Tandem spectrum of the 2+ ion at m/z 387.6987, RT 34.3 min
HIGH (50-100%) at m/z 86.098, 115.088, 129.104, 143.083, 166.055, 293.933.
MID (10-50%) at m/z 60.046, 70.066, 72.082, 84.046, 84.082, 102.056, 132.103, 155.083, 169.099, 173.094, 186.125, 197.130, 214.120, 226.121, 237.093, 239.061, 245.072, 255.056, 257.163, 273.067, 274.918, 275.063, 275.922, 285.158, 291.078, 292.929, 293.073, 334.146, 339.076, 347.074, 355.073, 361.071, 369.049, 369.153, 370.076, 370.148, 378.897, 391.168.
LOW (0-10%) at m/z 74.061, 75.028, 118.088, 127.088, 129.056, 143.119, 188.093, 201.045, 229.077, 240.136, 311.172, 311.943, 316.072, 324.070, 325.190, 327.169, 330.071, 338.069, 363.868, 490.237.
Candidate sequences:
1. AAAAVGPAM[Oxidation], firm
PTMs: oxidation on M9
Chemical formula: C32H55N9O11S
Explained intensity: 41%
Bonds covered: 7 of 8
Species: Homo sapiens
Observed mass: 773.383 Da
Order taken from the database: none
Ions assigned: 70.066 = Imm-P; 72.082 = Imm-V; 102.056 = y1-CH4SO; 115.088 = a2; 143.083 = b2; 166.055 = y1; 173.094 = y2-CH4SO; 186.125 = a3; 214.120 = b3; 226.121 = internal GPA; 237.093 = y2; 257.163 = a4; 285.158 = b4; 325.190 = internal AVGP; 327.169 = y4-CH4SO; 334.146 = y3; 391.168 = y4; 490.237 = y5

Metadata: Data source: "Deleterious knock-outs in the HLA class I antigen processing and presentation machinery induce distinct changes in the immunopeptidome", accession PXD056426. Organism: Homo sapiens. Recorded for this sample: strain: HAP1; material: cultured cells; extract: HLA class I immunopeptides (W6/32 immunoprecipitation). No digest: the peptides were measured without adding a protease. Instrument: Q Exactive HF (fragmentation by HCD).